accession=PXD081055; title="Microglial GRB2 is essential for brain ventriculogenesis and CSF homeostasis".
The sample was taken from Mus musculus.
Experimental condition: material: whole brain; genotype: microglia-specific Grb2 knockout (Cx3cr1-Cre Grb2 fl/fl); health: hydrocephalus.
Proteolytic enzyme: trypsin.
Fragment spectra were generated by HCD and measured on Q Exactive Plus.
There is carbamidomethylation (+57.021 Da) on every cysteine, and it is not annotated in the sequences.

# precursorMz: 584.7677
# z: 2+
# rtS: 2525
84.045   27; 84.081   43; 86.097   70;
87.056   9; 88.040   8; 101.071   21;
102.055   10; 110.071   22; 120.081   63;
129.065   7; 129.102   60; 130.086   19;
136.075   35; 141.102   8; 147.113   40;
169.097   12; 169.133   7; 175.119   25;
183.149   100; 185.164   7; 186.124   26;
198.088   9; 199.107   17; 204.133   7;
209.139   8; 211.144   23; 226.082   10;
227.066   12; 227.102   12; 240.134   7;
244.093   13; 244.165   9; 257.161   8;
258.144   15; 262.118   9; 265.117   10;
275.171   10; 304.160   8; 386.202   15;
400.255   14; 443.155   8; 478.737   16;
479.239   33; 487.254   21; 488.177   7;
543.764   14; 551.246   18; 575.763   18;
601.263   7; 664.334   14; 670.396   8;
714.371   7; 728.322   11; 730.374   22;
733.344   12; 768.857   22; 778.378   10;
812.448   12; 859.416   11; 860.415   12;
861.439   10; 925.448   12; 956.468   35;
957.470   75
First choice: QDFNLM(+15.99)EQK - 99%
Modified residues: oxidation on M6; Monoisotopic mass: 1167.5230 Da; Precursor error: -1.9 ppm; Explained intensity: 45%; Observed mass: 1167.521 Da; Residues the ladder does not order: Q1-D2, M6-E7
Assignments: immonium E-18 at 84.045, immonium K-17 at 84.081, immonium L/I at 86.097, immonium N at 87.056, immonium D at 88.040, a1 at 101.071, immonium E at 102.055, immonium F at 120.081, y1-18 at 129.102, y1-17 at 130.086, y1 at 147.113, b2-18 at 226.082, b2-17 at 227.066, b2 at 244.093, y2-18 at 257.161, y2-17 at 258.144, y2 at 275.171, y3-18 at 386.202, y4-64 at 487.254, b4-17 at 488.177, y4 at 551.246, precursor-18^2+ at 575.763, b5-17 at 601.263, y5 at 664.334, y6 at 778.378, y7 at 925.448